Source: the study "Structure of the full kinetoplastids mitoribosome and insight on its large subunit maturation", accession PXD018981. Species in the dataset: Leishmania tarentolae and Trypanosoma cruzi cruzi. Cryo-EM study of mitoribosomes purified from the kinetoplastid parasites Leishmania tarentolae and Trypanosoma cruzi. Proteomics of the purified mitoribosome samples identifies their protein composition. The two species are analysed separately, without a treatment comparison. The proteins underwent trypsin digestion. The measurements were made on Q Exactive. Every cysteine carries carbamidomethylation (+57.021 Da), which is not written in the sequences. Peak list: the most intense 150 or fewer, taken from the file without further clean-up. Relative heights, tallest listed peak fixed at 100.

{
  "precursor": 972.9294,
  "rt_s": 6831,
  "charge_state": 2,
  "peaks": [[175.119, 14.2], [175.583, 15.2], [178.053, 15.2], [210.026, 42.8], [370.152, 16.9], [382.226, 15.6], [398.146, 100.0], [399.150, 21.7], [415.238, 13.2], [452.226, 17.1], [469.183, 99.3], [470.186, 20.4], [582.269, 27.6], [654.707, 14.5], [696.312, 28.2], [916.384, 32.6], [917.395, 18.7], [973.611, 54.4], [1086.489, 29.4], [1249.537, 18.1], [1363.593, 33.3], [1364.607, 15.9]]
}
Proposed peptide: YN[Ammonia-loss]HALNYGIGEYDYNR, probability 0.70
Fragment annotation: 175.119 y(1), 452.226 y(3), 1249.537 y(10), 1363.593 y(11), 398.146 b(3), 469.183 b(4), 582.269 b(5), 696.312 b(6), 370.152 a(3), 399.150 b(3) isotope, 470.186 b(4) isotope, 1364.607 y(11) isotope